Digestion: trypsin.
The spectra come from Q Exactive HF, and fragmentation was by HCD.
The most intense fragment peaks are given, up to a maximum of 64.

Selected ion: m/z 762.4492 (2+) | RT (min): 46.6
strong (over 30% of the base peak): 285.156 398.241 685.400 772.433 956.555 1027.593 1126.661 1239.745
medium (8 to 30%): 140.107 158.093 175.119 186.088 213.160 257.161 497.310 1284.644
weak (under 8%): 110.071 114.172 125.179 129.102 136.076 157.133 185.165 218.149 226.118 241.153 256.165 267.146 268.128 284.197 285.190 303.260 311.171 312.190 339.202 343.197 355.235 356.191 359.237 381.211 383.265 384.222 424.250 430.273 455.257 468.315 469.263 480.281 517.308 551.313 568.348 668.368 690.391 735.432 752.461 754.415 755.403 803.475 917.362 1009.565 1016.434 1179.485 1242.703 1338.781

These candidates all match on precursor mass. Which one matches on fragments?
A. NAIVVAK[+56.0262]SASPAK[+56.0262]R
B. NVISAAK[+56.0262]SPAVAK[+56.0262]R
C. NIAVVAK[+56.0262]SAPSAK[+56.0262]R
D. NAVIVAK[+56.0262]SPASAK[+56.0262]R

Choice D (NAVIVAK[+56.0262]SPASAK[+56.0262]R). Match counts for b and y ions: 13 for A, 3 for B, 13 for C and 15 for D.

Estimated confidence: 0.90
What each peak is:
y1: 175.119
y2: 359.237
y4: 517.308
y6: 685.400
y7: 772.433
y8: 956.555
y9: 1027.593
y10: 1126.661
y11: 1239.745
b2: 186.088
b3: 285.156
b4: 398.241
b5: 497.310
b6: 568.348
b7: 752.461
y6-NH3: 668.368
y7-H2O: 754.415
y7-NH3: 755.403
b3-H2O: 267.146
b3-NH3: 268.128
b4-NH3: 381.211
b5-NH3: 480.281
a2: 158.093
a3: 257.161
int(VI-CO): 185.165
int(VI): 213.160
int(AK[+56.0262]): 256.165
int(AVI): 284.197
int(AK[+56.0262]S): 343.197
int(VAK[+56.0262]): 355.235
int(AVIV): 383.265